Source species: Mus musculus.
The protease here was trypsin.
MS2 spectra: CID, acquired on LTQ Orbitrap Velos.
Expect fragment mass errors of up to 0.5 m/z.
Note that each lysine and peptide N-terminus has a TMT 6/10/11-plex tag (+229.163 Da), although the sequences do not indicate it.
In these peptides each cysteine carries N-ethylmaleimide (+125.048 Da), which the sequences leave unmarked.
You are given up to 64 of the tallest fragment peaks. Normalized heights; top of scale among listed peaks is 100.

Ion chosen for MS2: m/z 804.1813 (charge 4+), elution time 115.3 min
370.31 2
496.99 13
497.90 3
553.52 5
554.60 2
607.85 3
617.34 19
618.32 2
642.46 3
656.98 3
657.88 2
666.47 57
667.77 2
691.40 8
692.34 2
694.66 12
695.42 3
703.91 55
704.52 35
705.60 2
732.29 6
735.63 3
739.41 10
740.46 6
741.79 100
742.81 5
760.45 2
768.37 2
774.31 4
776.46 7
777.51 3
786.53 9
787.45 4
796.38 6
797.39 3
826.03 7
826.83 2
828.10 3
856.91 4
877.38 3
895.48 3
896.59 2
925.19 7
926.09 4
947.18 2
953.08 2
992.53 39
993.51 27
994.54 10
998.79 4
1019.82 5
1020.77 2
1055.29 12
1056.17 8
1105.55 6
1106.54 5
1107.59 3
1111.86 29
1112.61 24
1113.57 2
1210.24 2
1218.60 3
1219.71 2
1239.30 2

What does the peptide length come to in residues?
Length: 26 residues.

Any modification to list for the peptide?
No.

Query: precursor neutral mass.
3212.696 Da, calculated as (m/z − 1.00728) × 4.

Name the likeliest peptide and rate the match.
SWLSGPHLQTFCHFILPVGPGPELAR
Posterior probability: 99%

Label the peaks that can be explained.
{"642.46": "y6", "739.41": "y7", "796.38": "y8", "895.48": "y9", "992.53": "y10", "496.99": "y10++", "1105.55": "y11", "786.53": "y20+++", "760.45": "b5", "617.34": "b13+++", "666.47": "b14+++", "1055.29": "b15++", "703.91": "b15+++", "1111.86": "b16++", "741.79": "b16+++", "797.39": "y8 M+1", "896.59": "y9 M+1", "993.51": "y10 M+1", "1106.54": "y11 M+1"}

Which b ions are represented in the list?
b5, b13, b14, b15 and b16.

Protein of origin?
Protein ABHD15 (Abhd15, Q5F2F2), residues 90 to 115.

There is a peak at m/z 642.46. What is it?
What appears at m/z 642.46 is y6, namely the last 6 residues (GPELAR), charge 1+.

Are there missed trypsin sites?
Missed sites: 0.